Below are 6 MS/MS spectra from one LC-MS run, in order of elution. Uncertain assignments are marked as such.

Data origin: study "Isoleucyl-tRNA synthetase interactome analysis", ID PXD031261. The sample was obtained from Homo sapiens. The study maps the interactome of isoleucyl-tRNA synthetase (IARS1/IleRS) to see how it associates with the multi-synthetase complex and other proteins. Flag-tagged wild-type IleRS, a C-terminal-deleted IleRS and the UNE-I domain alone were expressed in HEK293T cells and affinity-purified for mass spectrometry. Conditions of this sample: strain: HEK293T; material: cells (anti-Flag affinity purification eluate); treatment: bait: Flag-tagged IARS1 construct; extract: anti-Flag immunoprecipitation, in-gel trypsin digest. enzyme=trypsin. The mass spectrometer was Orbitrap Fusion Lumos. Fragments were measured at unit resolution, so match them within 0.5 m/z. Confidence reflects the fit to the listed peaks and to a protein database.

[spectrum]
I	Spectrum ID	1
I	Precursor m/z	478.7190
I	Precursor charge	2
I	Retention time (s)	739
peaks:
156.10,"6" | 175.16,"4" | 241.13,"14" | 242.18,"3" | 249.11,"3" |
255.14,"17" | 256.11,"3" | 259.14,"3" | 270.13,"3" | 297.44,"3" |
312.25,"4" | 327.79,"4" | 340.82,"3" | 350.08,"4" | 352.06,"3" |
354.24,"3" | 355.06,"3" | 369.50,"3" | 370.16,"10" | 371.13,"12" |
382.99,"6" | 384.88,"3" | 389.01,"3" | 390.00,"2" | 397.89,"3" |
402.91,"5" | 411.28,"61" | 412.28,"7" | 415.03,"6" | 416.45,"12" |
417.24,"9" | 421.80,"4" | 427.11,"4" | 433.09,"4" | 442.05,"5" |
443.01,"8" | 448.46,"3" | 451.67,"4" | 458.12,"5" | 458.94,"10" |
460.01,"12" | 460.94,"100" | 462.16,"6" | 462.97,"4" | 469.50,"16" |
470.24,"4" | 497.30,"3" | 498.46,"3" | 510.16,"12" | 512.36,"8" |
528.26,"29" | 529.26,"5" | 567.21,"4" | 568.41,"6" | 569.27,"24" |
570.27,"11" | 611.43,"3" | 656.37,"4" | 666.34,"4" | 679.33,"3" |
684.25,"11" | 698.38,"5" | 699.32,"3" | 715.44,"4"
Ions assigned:
* 156.10 = y1
* 241.13 = b2-H2O
* 255.14 = y2
* 259.14 = b2
* 354.24 = y3
* 370.16 = b3-H2O
* 371.13 = b3-NH3
* 411.28 = y4
* 412.28 = y4 iso1
* 512.36 = y5
* 528.26 = b5-H2O
* 529.26 = b5-H2O iso1
* 569.27 = y6
* 570.27 = y6 iso1
* 684.25 = b7-H2O
* 698.38 = y7
Rank 1: EEEGTGVVH (prob. 99%)
Explained intensity: 41%
Protein: Isoleucine--tRNA ligase, cytoplasmic (IARS1, P41252)
Termini: one end was not made by the enzyme

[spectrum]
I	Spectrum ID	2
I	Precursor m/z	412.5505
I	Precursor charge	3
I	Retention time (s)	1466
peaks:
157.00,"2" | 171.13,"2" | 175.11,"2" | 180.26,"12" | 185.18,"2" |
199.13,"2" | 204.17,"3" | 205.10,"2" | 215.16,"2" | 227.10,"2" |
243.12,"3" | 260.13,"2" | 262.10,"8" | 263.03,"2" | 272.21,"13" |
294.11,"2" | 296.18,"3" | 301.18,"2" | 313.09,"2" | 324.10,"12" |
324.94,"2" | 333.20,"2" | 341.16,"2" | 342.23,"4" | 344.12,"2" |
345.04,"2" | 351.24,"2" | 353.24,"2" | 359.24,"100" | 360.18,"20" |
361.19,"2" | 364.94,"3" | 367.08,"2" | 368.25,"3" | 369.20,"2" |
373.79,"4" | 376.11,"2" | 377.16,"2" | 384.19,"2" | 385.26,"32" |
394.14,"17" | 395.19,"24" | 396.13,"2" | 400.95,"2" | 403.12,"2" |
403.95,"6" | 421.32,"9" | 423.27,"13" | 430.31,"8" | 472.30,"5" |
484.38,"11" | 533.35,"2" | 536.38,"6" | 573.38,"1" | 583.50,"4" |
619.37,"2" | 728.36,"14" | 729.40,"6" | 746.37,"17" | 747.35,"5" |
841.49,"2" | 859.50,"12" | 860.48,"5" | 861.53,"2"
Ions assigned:
* 175.11 = y1
* 180.26 = b4(2+)
* 215.16 = y2-NH3
* 341.16 = b4-H2O
* 359.24 = b4
* 360.18 = b4 iso1
* 619.37 = b6
Rank 1: DGSVFLKN(deam)AAGR (prob. 55%) / something else (prob. 45%)

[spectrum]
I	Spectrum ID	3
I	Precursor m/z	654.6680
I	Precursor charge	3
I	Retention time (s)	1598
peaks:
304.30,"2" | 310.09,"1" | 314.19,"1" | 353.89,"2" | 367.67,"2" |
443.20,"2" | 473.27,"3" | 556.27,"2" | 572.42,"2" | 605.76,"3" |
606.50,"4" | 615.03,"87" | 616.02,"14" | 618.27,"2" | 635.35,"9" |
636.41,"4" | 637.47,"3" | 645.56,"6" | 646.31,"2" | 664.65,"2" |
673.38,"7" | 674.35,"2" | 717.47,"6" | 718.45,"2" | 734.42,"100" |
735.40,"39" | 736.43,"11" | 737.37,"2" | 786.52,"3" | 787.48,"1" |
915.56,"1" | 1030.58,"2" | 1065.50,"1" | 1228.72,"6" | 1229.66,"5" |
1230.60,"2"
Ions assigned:
* 367.67 = b6(2+)
* 473.27 = y3
* 572.42 = y4
* 615.03 = y10(2+)
* 635.35 = b5
* 645.56 = b11(2+)
* 664.65 = y11(2+)
* 673.38 = y5
* 674.35 = y5 iso1
* 717.47 = b6-NH3
* 718.45 = b6-NH3 iso1
* 734.42 = b6
* 735.40 = b6 iso1
* 786.52 = y6
* 787.48 = y6 iso1
* 1030.58 = y8
* 1228.72 = y10
* 1229.66 = y10 iso1
Rank 1: KKC(triox)NLVPTDEITVYYK (prob. 80%) / something else (prob. 20%)

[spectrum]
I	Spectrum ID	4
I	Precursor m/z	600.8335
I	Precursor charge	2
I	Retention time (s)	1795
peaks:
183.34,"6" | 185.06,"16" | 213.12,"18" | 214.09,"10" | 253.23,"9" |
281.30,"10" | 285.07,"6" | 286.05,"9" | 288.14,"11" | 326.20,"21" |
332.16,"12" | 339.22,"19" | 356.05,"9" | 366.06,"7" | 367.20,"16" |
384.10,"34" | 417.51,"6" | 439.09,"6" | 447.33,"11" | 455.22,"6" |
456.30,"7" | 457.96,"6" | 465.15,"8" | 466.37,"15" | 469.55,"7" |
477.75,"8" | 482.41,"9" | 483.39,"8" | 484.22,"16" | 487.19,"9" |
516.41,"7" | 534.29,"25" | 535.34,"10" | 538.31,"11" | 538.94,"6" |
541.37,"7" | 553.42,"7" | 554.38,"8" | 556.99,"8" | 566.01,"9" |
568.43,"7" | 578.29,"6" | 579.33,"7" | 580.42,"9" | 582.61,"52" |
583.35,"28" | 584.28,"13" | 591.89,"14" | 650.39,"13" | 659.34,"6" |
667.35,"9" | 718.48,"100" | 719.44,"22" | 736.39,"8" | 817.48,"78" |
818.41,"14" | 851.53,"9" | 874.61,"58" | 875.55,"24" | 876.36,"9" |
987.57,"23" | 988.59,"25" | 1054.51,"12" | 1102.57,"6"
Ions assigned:
* 253.23 = b3-H2O
* 332.16 = y3
* 366.06 = b4-H2O
* 367.20 = b4-NH3
* 384.10 = b4
* 447.33 = y4
* 455.22 = a5
* 465.15 = b5-H2O
* 466.37 = b5-NH3
* 516.41 = y5-H2O
* 534.29 = y5
* 535.34 = y5 iso1
* 568.43 = a6
* 578.29 = b6-H2O
* 579.33 = b6-NH3
* 591.89 = p-H2O(2+)
* 650.39 = b7-NH3
* 667.35 = b7
* 718.48 = y7
* 719.44 = y7 iso1
* 736.39 = b8-H2O
* 817.48 = y8
* 818.41 = y8 iso1
* 851.53 = b9-H2O
* 987.57 = y10
* 1054.51 = b11
Rank 1: VNGLVLASDGQK (prob. 99%)
Explained intensity: 49%
Protein: Isoleucine--tRNA ligase, cytoplasmic (IARS1, P41252)
Termini: one end was not made by the enzyme

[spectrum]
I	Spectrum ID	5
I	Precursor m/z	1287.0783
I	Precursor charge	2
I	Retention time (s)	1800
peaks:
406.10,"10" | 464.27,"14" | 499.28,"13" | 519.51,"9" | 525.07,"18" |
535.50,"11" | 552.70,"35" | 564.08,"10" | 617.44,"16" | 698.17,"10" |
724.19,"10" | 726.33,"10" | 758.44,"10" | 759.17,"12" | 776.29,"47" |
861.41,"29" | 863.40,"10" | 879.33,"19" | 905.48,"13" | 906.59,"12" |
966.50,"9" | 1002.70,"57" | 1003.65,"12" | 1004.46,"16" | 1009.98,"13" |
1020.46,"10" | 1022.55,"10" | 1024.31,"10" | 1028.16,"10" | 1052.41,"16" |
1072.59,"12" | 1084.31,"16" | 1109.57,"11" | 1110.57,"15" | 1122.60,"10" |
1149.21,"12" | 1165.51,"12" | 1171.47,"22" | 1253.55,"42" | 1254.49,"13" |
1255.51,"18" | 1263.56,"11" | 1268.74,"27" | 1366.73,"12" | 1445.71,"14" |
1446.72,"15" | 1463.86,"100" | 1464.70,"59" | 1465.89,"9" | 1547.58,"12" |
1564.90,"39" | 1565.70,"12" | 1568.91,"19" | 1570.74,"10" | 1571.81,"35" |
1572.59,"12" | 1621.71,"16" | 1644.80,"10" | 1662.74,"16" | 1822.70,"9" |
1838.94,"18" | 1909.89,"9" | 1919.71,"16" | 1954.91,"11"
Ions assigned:
* 552.70 = y4
* 758.44 = y6-H2O
* 776.29 = y6
* 905.48 = y7
* 1052.41 = y8
* 1109.57 = b10
* 1253.55 = y10
* 1254.49 = y10 iso1
* 1366.73 = y11
* 1445.71 = y12-H2O
* 1446.72 = y12-NH3
* 1463.86 = y12
* 1464.70 = y12 iso1
* 1564.90 = y13
* 1565.70 = y13 iso1
* 1838.94 = y15
* 1909.89 = y16
Rank 1: VMPFSTAC(cam)NTPLSNFESHQNYK picked at isotope +1 (prob. 55%) / something else (prob. 45%)

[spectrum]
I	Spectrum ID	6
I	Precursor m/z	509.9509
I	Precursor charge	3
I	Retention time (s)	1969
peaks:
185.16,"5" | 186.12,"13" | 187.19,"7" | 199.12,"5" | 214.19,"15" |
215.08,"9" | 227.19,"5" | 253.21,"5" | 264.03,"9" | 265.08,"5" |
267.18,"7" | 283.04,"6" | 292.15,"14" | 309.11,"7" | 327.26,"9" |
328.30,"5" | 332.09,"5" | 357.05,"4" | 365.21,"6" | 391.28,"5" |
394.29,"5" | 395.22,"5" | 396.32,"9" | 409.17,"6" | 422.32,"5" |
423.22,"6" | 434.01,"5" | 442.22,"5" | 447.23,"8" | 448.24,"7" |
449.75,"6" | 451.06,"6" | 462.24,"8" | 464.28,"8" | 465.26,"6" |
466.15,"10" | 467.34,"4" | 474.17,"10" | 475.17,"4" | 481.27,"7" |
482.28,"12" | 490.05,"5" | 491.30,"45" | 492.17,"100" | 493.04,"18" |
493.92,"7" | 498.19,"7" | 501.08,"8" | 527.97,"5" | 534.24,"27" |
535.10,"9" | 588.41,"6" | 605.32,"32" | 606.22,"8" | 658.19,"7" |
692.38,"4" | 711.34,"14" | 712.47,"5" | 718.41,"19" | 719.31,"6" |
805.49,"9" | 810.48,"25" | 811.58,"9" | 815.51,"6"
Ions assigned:
* 186.12 = a2
* 214.19 = b2
* 327.26 = b3
* 447.23 = y4
* 466.15 = y9(2+)
* 534.24 = y5
* 535.10 = y5 iso1
* 605.32 = y6
* 606.22 = y6 iso1
* 711.34 = b7
* 712.47 = b7 iso1
* 718.41 = y7
* 719.31 = y7 iso1
* 810.48 = b8
* 811.58 = b8 iso1
Rank 1: NVIVN(deam)GLVLASDGQK (prob. 90%) / N(deam)VIVNGLVLASDGQK (prob. 10%)
The site of the modification is ambiguous.
Explained intensity: 31%
Protein: Isoleucine--tRNA ligase, cytoplasmic (IARS1, P41252)